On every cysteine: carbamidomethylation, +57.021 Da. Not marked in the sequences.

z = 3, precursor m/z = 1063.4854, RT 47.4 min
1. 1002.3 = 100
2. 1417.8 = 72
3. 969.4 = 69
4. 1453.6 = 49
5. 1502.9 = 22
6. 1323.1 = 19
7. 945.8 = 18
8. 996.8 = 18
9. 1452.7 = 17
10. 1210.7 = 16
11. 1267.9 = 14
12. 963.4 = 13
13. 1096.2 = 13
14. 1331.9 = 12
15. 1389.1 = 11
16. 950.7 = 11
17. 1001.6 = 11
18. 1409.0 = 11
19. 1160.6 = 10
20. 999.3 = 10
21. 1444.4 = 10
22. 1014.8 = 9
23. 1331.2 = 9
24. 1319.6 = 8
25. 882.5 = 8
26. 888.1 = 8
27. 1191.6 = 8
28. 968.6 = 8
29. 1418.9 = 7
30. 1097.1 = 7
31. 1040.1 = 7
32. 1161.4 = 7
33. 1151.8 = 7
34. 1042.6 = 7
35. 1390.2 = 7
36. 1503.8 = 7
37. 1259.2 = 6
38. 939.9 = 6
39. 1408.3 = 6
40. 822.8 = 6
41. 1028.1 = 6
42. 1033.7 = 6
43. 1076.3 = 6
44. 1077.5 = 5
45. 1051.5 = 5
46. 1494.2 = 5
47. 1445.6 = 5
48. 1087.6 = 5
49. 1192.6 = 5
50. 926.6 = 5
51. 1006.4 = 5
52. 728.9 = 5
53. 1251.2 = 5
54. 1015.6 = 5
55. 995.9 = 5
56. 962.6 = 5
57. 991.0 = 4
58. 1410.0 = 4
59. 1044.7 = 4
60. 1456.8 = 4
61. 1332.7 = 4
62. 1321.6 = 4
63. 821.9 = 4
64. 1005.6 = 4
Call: AIVAGDQN[+0.9840]VEYKGTVWHKDCFTCSNCK
Estimated confidence: moderate
Also possible: AIVAGDQ[+0.9840]NVEYKGTVWHKDCFTCSNCK - very weak
Precursor neutral mass: 3187.434 Da
Explained peaks, taking the likeliest candidate:
1. 1002.3 = 100 y(25) 3+
2. 1417.8 = 72 y(23) 2+
3. 969.4 = 69 y(24) 3+
4. 1453.6 = 49 y(24) 2+
5. 1502.9 = 22 y(25) 2+
6. 1323.1 = 19 ?
7. 945.8 = 18 y(23) 3+
8. 996.8 = 18 ?
9. 1452.7 = 17 ?
10. 1210.7 = 16 ?
11. 1267.9 = 14 y(20) 2+
12. 963.4 = 13 ?
13. 1096.2 = 13 y(17) 2+
14. 1331.9 = 12 y(21) 2+ or b(23)-H2O 2+
15. 1389.1 = 11 y(22) 2+
16. 950.7 = 11 y(15) 2+
17. 1001.6 = 11 ?
18. 1409.0 = 11 ?
19. 1160.6 = 10 y(18) 2+
20. 999.3 = 10 b(18) 2+
21. 1444.4 = 10 ?
22. 1014.8 = 9 y(16) 2+ or b(26) 3+
23. 1331.2 = 9 ?
24. 1319.6 = 8 y(10)
25. 882.5 = 8 ?
26. 888.1 = 8 ?
27. 1191.6 = 8 y(9)
28. 968.6 = 8 ?
29. 1418.9 = 7 ?
30. 1097.1 = 7 ?
31. 1040.1 = 7 ?
32. 1161.4 = 7 ?
33. 1151.8 = 7 ?
34. 1042.6 = 7 ?
35. 1390.2 = 7 ?
36. 1503.8 = 7 ?
37. 1259.2 = 6 ?
38. 939.9 = 6 ?
39. 1408.3 = 6 ?
40. 822.8 = 6 ?
41. 1028.1 = 6 ?
42. 1033.7 = 6 ?
43. 1076.3 = 6 y(8)
44. 1077.5 = 5 ?
45. 1051.5 = 5 ?
46. 1494.2 = 5 ?
47. 1445.6 = 5 ?
48. 1087.6 = 5 ?
49. 1192.6 = 5 y(9) M+1
50. 926.6 = 5 ?
51. 1006.4 = 5 ?
52. 728.9 = 5 ?
53. 1251.2 = 5 ?
54. 1015.6 = 5 ?
55. 995.9 = 5 ?
56. 962.6 = 5 ?
57. 991.0 = 4 ?
58. 1410.0 = 4 ?
59. 1044.7 = 4 ?
60. 1456.8 = 4 ?
61. 1332.7 = 4 ?
62. 1321.6 = 4 ?
63. 821.9 = 4 ?
64. 1005.6 = 4 ?

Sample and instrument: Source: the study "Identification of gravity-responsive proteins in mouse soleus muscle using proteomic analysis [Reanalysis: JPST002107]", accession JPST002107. This one is from Mus musculus. Soleus muscle proteins, apparently split into soluble and insoluble fractions, tryptic digestion, LC-MS/MS data-dependent acquisition on LTQ Orbitrap Elite; Mascot search against UniProt, 1% FDR; label-free quantification in Progenesis. The peptides result from digestion with trypsin. Fragmentation by CID; spectra measured on LTQ Orbitrap Elite. Fragments were measured at unit resolution, so match them within 0.5 m/z.